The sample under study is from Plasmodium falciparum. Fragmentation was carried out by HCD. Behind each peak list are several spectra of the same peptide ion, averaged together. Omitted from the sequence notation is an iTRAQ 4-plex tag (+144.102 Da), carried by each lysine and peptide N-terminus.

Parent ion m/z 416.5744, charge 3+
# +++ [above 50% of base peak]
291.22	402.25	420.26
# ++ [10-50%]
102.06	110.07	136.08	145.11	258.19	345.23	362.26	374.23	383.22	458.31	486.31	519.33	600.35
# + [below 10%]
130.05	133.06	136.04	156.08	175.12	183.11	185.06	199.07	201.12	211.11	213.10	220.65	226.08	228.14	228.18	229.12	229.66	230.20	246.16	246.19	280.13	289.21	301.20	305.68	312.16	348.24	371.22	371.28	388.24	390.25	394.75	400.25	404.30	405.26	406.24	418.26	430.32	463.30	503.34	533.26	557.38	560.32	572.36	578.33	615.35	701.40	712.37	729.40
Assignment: IDINEVEK [0.99]
PTMs: only the fixed ones; Theoretical neutral mass: 1246.7013 Da; Residues whose order the peaks leave open: D2-I3
Explained peaks: 102.06 E immonium; 145.11 tag ion; 201.12 int DI-CO; 228.14 int IN; 229.12 int DI; 230.20 a1; 258.19 b1; 291.22 y1; 345.23 a2; 402.25 y2-H2O; 420.26 y2; 458.31 a3; 486.31 b3; 519.33 y3; 572.36 a4; 600.35 b4; 701.40 a5; 712.37 b5-NH3; 729.40 b5